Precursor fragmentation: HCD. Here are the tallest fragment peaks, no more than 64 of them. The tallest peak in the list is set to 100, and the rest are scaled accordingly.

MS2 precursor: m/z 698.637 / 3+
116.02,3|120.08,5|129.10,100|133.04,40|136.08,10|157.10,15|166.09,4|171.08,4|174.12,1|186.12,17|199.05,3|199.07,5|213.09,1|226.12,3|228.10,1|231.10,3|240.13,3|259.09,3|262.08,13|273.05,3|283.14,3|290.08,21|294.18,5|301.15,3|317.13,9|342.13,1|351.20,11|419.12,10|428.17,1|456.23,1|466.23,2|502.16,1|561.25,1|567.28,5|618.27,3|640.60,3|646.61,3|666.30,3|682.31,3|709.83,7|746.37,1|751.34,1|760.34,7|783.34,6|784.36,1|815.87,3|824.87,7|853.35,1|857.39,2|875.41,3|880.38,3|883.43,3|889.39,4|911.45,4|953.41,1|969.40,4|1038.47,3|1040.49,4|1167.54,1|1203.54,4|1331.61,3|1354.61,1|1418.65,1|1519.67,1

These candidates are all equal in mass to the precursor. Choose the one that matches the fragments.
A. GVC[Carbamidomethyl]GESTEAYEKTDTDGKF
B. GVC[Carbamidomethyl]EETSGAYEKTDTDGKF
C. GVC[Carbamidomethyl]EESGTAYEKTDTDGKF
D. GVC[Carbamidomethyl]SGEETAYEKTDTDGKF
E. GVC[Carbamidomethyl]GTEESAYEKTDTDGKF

(B)
Ion types: b and y; matched: 15 for A, 22 for B, 18 for C, 15 for D and 15 for E.

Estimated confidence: confident
Peak assignments:
ion	m/z
y1	166.09
y2	294.18
y3	351.20
y4	466.23
y5	567.28
y6	682.31
y7	783.34
y8	911.45
y8^2	456.23
y9	1040.49
y10	1203.54
y12	1331.61
y12^2	666.30
y13	1418.65
y13^2	709.83
y14	1519.67
y14^2	760.34
y15^2	824.87
y16^2	889.39
y17^2	969.40
y17^3	646.61
b2	157.10
b3	317.13
y14-H2O^2	751.34
y15-H2O^2	815.87
y16-H2O^2	880.38
a2	129.10
internal-GK	186.12
internal-ET-H2O	213.09
internal-ET	231.10
internal-EE	259.09
internal-C[Carbamidomethyl]E-CO	262.08
internal-C[Carbamidomethyl]E	290.08
internal-DGK	301.15
internal-C[Carbamidomethyl]EE	419.12
imm(F)	120.08
imm(C(cam))	133.04
imm(Y)	136.08